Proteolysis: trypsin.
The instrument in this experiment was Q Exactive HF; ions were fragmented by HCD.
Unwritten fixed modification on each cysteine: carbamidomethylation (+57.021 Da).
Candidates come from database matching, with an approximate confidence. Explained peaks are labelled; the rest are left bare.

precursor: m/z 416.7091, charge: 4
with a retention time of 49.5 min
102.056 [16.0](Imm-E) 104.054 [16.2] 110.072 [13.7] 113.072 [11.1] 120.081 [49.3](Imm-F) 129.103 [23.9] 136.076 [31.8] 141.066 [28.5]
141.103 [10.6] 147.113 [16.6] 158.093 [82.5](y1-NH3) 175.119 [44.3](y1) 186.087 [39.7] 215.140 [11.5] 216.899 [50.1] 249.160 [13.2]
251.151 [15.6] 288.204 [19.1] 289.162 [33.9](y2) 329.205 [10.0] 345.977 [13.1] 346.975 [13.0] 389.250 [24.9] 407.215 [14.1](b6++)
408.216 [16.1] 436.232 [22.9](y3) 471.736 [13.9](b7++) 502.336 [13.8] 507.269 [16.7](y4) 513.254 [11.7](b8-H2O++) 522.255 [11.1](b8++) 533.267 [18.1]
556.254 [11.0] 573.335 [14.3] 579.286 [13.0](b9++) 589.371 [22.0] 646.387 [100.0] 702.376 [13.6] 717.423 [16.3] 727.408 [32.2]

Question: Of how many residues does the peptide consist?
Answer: 13 residues.

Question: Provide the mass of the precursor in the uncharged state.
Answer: 1662.807 Da [(m/z − 1.00728) × 4].

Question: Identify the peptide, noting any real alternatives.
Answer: RRELEEETNAFNR
Conf.: confident
Probably co-isolated: NAGSLLTR, 2+, precursor 416.24. Ions: 186.087 = b2; 389.250 = y3; 502.336 = y4; 589.371 = y5; 646.387 = y6; 717.423 = y7